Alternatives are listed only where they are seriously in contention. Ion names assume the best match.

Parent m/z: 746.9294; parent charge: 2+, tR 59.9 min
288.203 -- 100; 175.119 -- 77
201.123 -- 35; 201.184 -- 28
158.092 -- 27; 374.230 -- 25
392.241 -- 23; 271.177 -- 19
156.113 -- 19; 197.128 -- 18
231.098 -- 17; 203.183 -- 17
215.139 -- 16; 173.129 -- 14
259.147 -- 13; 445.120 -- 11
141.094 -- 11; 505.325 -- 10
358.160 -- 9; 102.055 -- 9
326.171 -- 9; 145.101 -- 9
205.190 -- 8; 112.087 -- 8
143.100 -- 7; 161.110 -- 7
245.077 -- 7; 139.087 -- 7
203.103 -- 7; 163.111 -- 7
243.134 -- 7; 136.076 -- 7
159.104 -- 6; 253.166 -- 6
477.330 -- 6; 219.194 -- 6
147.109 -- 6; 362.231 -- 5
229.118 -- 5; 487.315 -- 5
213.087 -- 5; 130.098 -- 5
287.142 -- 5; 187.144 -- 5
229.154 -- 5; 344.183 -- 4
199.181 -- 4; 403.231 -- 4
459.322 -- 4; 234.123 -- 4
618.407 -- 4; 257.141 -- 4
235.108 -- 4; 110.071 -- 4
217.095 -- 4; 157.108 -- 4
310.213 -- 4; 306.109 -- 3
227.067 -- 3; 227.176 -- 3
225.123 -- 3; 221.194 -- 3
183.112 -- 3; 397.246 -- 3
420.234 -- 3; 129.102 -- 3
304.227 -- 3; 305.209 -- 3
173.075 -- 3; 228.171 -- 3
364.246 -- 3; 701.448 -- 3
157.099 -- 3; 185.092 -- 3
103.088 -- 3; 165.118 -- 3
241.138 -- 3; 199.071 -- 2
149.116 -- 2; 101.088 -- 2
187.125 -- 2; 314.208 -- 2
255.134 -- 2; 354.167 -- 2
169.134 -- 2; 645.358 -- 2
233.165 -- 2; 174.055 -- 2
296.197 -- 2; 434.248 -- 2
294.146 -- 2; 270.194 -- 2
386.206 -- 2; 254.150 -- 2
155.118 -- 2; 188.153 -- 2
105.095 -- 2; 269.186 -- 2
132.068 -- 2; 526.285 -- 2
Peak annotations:
- 102.055: Imm-E
- 112.087: Imm-R-NH3
- 157.108: y1-H2O
- 158.092: y1-NH3
- 175.119: y1
- 270.194: y2-H2O
- 271.177: y2-NH3
- 288.203: y2
- 305.209: tag ion
- 326.171: int. LTE-H2O
- 344.183: int. LTE
- 358.160: int. IED
- 364.246: a1
- 386.206: y3-NH3
- 392.241: b1
- 403.231: y3
- 477.330: a2
- 487.315: b2-H2O
- 505.325: b2
- 618.407: b3
- 645.358: y5
- 701.448: b4-H2O
Rank 1: (+304.21)-SLLTEIEDLR
Posterior probability: 0.99
PTMs: an iTRAQ 8-plex tag on the N-terminus
Mass error: -0.6 ppm
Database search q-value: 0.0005
Order not fixed by the main ion series: T4-E5, I6-E7

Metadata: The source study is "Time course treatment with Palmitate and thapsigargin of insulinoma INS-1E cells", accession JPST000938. This one is from Rattus rattus. Rat INS-1E insulinoma cells were treated with palmitate or thapsigargin over a time course (0, 4, 16, 24 h) in biological duplicate, each set labelled with iTRAQ 8-plex. The study maps the beta-cell proteome response to lipotoxicity and ER stress. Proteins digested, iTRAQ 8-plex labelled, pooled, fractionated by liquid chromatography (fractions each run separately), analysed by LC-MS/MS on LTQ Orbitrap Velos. Recorded for this sample: material: INS-1E insulinoma cells; strain: INS-1E. Proteins were cut into peptides with trypsin. Data were collected with HCD fragmentation on LTQ Orbitrap Velos.